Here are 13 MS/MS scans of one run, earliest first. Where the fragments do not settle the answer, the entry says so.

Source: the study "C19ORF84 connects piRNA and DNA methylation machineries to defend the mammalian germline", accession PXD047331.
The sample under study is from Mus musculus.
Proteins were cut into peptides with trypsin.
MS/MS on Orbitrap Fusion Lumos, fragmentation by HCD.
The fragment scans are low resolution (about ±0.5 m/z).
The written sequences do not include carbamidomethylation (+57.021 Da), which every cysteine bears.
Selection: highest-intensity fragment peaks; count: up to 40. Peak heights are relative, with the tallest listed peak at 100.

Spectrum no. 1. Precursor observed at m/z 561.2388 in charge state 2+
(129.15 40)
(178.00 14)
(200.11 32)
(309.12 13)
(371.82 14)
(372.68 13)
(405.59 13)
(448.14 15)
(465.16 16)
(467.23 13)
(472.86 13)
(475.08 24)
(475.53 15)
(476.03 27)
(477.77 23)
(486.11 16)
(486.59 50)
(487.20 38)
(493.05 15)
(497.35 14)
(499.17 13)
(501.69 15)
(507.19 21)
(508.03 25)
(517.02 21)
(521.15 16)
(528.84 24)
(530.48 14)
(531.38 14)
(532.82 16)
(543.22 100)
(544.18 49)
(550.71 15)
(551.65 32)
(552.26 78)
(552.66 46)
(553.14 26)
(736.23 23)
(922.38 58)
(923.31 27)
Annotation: y6 736.23; y8 +GE 922.38; b2 +AQ 200.11; b5 +GET 487.20; prec-18^2 552.26; y8 13C 923.31
Likeliest peptide: AQGETEDSER
Estimated confidence: highly likely
Competing matches: -
Molecular formula: C42H68N14O22
Explained intensity: 24%
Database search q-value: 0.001
Protein match: Mediator of RNA polymerase II transcription subunit 1 (Med1, Q925J9)
Taxon: Mus musculus

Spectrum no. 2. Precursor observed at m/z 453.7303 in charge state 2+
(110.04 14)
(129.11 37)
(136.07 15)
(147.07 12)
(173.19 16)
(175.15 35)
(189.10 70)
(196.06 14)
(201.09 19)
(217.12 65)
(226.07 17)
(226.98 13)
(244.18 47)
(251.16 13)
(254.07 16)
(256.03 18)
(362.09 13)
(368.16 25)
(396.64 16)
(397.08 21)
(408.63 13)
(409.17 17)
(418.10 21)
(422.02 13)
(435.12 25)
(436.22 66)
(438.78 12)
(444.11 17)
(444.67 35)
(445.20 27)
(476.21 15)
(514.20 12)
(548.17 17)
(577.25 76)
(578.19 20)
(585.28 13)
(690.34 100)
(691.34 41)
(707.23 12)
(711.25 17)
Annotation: y1 +K 147.07; y3 +TN 362.09; y4 +N 476.21; y5 +T 577.25; y6 +I 690.34; b2 +SE 217.12; y1-18 129.11; a2 189.10; prec-18^2 444.67; y5 13C 578.19; y6 13C 691.34
Likeliest peptide: SEITNTNK
Estimated confidence: almost certain
Competing matches: -
Molecular formula: C36H63N11O16
Explained intensity: 46%
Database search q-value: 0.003
Protein match: LEK1 (Cenpf, Q155P7)
Taxon: Mus musculus

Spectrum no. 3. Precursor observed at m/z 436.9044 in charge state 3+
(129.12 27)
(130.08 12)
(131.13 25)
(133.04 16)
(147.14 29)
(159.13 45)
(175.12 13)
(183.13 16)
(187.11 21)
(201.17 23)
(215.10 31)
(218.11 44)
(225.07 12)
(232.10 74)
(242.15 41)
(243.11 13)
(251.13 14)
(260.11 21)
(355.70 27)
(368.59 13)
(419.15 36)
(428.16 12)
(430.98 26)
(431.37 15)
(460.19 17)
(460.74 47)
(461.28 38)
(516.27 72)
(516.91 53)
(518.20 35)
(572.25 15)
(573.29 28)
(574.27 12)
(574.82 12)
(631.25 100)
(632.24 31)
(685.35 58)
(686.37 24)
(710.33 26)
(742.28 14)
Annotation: y1 +K 147.14; y2 +A 218.11; y4 +LE 460.19; y5 +I 573.29; y6 +H 710.33; y6^2 355.70; y8^2 +PL 460.74; y10^2 +VE 574.82; b2 +CV 260.11; b6^2 368.59; y1-18 129.12; a1 133.04; a2 232.10; prec-18^3 430.98; y5 13C 574.27
Likeliest peptide: CVEPLHILEAK
Estimated confidence: almost certain
Competing matches: -
Molecular formula: C58H97N15O17S
Explained intensity: 35%
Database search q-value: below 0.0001
Protein match: Potassium channel tetramerisation domain containing 14 (Kctd14, A0A0U1RNG7)
Taxon: Mus musculus

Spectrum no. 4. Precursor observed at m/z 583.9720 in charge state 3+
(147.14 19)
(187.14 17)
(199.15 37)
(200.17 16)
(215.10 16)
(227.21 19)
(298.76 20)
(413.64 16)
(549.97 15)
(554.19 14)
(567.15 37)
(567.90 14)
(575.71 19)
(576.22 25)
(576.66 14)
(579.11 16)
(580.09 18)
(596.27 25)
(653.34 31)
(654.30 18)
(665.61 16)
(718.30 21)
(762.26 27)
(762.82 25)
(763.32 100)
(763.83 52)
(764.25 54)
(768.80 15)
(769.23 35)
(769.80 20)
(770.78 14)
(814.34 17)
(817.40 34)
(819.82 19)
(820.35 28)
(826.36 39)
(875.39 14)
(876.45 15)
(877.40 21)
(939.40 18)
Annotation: no ion series assigned
Likeliest peptide: no confident match

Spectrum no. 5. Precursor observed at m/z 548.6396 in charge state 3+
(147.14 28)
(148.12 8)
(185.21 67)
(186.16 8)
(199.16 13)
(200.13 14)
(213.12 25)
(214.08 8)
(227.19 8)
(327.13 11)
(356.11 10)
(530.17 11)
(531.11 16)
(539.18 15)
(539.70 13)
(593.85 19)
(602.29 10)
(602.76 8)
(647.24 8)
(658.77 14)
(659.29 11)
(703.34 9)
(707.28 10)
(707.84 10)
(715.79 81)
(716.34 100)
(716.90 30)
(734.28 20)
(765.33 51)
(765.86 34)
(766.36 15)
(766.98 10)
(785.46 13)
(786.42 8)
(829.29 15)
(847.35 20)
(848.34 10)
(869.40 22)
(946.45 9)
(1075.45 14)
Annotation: y1 +K 147.14; y5 647.24; y6 +S 734.28; y7 +L 847.35; y8 +V 946.45; y9 +E 1075.45; y10^2 +Q 602.29; y11^2 +L 658.77; y12^2 +N 716.34; y13^2 +V 765.33; b2 +IV 213.12; b3 +N 327.13; a2 185.21; y7 13C 848.34
Likeliest peptide: IVNLQEVLSENEKK selected as M+1
Estimated confidence: highly likely
Competing matches: -
Molecular formula: C71H123N19O25
Explained intensity: 48%

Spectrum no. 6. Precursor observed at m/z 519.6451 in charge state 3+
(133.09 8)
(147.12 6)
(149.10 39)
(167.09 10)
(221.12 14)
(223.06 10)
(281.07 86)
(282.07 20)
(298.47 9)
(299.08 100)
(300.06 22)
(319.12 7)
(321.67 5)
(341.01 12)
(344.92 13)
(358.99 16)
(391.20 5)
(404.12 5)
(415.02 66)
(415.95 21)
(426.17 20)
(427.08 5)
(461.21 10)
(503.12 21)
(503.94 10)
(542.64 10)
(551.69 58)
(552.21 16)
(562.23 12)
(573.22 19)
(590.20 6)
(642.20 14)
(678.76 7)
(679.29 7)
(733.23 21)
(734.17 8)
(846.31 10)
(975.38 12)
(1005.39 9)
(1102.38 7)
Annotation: no ion series assigned
Likeliest peptide: unassigned

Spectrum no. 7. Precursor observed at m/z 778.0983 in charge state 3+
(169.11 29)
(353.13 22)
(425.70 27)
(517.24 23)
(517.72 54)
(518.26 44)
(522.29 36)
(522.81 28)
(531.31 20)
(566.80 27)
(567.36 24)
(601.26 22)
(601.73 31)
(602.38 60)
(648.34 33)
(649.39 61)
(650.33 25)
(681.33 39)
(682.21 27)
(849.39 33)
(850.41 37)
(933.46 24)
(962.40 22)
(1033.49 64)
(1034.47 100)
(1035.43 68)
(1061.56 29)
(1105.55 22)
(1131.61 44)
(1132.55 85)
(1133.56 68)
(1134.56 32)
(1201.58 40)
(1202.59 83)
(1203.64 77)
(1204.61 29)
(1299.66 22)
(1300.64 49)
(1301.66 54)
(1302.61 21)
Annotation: y7 681.33; y9 +PA 849.39; y9^2 425.70; y11 +PS 1033.49; y13 +PA 1201.58; y13^2 601.73; b6 648.34; b10^2 531.31; b11 +A 1131.61; b11^2 566.80; b13 +PA 1299.66; b5-17 518.26; b5-18 or y11^2 517.24
Likeliest peptide: RPLPALPVSEAPAPSPAPSPAPGR
Estimated confidence: highly likely
Competing matches: -
Molecular formula: C105H170N30O30
Explained intensity: 27%
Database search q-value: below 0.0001
Protein match: Embryonal Fyn-associated substrate (Efs, Q64355)
Taxon: Mus musculus

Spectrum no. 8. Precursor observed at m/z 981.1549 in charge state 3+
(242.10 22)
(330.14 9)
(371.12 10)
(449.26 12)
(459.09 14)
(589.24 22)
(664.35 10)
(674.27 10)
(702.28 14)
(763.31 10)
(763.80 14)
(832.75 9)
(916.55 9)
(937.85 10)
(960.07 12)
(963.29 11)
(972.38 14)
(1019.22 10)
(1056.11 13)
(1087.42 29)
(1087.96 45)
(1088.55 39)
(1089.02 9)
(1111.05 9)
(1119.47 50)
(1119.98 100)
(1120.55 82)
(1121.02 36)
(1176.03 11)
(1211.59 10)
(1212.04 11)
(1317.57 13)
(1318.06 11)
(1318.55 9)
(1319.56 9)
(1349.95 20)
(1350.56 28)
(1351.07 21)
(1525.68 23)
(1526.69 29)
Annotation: y6 589.24; y7 +L 702.28; y14 1526.69; y14^2 763.80; y21^2 1119.98; b11 1088.55; y21-18^2 1111.05; b4-17 459.09; b3-18 or y3-18 330.14; y18^2 or b18^2 963.29
Likeliest peptide: LFSQGIGGEQAQAKFDSCLSDLAAVSNK
Estimated confidence: more likely than not
Competing matches: -

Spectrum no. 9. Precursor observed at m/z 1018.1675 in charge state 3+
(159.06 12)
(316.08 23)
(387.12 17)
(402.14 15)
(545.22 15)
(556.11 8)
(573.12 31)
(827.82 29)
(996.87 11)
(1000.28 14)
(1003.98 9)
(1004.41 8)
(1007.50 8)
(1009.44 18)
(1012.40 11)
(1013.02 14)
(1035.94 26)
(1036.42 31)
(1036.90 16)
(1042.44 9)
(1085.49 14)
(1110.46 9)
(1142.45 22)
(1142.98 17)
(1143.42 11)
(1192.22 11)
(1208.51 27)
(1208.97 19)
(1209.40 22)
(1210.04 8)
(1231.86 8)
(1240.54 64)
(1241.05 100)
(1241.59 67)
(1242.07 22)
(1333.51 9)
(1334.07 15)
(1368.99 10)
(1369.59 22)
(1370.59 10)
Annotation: y4 402.14; y9 1042.44; y18^2 1007.50; y19^2 +G 1036.42; y20^2 +V 1085.49; y21^2 +N 1142.45; y22^2 +V 1192.22; y23^2 +P 1241.05; y25^2 +GE 1334.07; y26^2 +A 1369.59; b2 +WE 316.08; b3 +A 387.12; b5 +GE 573.12; b11 1110.46; b19-18^2 996.87; a5 545.22; prec-18^3 1012.40; Imm-W 159.06
Likeliest peptide: WEAGEPVNVGAQLTTETQVHM(ox)LQDGVAR
Estimated confidence: highly likely
Competing matches: -
Molecular formula: C130H206N38O45S
Explained intensity: 46%
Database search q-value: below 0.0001
Protein match: Ribosomal oxygenase 1 (Riox1, Q9JJF3)
Taxon: Mus musculus

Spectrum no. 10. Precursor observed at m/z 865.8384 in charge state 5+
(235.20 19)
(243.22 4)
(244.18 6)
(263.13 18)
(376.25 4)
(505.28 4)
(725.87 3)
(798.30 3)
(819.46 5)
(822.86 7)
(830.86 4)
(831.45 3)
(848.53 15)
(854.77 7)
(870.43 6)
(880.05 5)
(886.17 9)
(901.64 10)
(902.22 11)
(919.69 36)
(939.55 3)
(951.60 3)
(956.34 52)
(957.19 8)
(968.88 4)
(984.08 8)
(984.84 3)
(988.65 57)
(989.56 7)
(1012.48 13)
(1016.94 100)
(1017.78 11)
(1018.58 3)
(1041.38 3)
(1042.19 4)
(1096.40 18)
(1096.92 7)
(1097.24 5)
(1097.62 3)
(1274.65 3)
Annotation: y2 +PK 244.18; y8 870.43; y13^2 725.87; y15^2 +PL 830.86; y24^3 848.53; y25^3 +L 886.17; y31^3 1096.40; b2 +YV 263.13; b3 +I 376.25; b4 +E 505.28; y9-18 1012.48; a2 235.20
Likeliest peptide: YVIEFASTKPASESCLSGSAEHVTLPLPSVHCPISDLTPK
Estimated confidence: highly likely
Competing matches: -
Molecular formula: C191H302N48O62S2
Explained intensity: 24%
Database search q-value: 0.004
Protein match: Ubiquitin carboxyl-terminal hydrolase 28 (Usp28, Q5I043)
Taxon: Mus musculus

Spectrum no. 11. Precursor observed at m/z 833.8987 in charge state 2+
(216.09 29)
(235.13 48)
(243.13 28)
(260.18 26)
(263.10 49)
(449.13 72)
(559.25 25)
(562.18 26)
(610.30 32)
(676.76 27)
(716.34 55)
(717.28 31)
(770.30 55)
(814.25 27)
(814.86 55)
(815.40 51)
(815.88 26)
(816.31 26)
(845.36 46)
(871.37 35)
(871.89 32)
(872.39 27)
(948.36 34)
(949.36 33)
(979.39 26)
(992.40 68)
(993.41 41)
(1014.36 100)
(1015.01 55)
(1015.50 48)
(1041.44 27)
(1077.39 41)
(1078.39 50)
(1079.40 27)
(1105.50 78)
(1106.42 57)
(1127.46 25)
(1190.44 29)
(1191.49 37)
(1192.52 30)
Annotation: y6 716.34; y7 +E 845.36; y8 +M(ox) 992.40; y9 +L 1105.50; y10^2 +I 610.30; b2 +DF 263.10; b4 +AD 449.13; b5 +I 562.18; a2 235.13; y6 13C 717.28; y8 13C 993.41; y9 13C 1106.42
Likeliest peptide: DFADILM(ox)EPTLEEK
Estimated confidence: highly likely
Competing matches: -
Molecular formula: C73H115N15O27S
Explained intensity: 37%
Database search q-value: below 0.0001
Protein match: Midasin (Mdn1, A2ANY6)
Taxon: Mus musculus

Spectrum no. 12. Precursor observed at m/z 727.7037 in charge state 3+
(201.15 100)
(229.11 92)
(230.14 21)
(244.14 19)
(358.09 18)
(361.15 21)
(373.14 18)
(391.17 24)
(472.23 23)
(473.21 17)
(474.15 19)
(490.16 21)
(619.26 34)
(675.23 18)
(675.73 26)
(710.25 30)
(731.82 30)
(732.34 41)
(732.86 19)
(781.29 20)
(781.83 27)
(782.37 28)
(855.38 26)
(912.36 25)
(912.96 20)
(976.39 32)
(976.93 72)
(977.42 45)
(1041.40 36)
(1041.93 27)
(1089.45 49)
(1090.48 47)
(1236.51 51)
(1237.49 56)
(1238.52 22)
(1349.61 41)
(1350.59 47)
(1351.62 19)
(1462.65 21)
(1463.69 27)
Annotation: y9 1089.45; y10 +F 1236.51; y11 +L 1349.61; y11^2 675.73; y12 +I 1462.65; y12^2 732.34; y13^2 +V 781.83; y14^2 +F 855.38; y15^2 +N 912.36; y16^2 +E 976.93; y17^2 +E 1041.40; b2 +VE 229.11; b3 +E 358.09; b4 +N 472.23; b5 +F 619.26; a2 201.15
Likeliest peptide: VEENFVILFSDLTM(ox)HELK selected as M+1
Estimated confidence: highly likely
Competing matches: -
Molecular formula: C99H154N22O31S
Explained intensity: 51%

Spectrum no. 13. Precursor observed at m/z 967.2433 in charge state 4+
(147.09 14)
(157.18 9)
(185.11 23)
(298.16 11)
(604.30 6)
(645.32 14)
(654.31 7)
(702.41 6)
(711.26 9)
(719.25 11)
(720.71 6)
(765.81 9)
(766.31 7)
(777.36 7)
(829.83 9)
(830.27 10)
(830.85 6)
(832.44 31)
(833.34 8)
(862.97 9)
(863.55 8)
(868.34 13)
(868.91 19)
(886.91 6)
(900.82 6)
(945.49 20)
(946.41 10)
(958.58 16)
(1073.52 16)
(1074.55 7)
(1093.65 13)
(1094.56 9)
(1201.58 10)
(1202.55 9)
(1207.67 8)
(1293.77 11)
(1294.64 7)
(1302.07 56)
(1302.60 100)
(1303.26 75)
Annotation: y1 +K 147.09; y9 958.58; b6 711.26; b14^2 777.36
Likeliest peptide: M(ox)IHTPDADLDVTNILQADEPTTLATNTLDLNSVLGK
Estimated confidence: more likely than not
Competing matches: VGAGSQTVETGSETEEEAIFESLIWAAKKDSIQAGVK [less likely]
Different peptides fit this precursor.